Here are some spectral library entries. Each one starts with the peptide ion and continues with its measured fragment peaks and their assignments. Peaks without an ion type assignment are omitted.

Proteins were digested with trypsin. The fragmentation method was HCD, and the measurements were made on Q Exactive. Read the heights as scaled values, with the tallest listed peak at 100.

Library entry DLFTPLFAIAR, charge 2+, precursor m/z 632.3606
120.08 = 64.7 = imm(F)
175.12 = 8.2 = y1
183.15 = 13.3 = int. PL-CO
201.12 = 61.7 = a2
211.14 = 9.1 = int. PL
221.13 = 9.5 = int. FT-CO
229.12 = 46.1 = b2
246.15 = 4.8 = y2
249.12 = 18.3 = int. FT
376.19 = 18.4 = b3
394.24 = 21.6 = y7++
430.28 = 4.9 = y4
444.77 = 4.0 = y8++
477.23 = 8.6 = b4
509.30 = 10.1 = y9-H2O++
577.34 = 18.6 = y5
623.35 = 5.3 = p-H2O++
690.43 = 6.6 = y6
787.48 = 100.0 = y7
888.53 = 28.5 = y8
1017.59 = 3.9 = y9-H2O
1035.60 = 18.4 = y9
Certainty: 0.95

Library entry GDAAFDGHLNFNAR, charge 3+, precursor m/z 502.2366
110.07 = 42.3 = imm(H)
120.08 = 100.0 = imm(F)
173.06 = 46.2 = b2
175.12 = 79.5 = y1
244.09 = 67.0 = b3
436.23 = 33.2 = y7++
464.74 = 43.0 = y8++
522.25 = 48.9 = y9++
595.79 = 74.7 = y10++
621.31 = 74.6 = y5
631.30 = 44.0 = y11++
734.40 = 81.2 = y6
Certainty: 0.99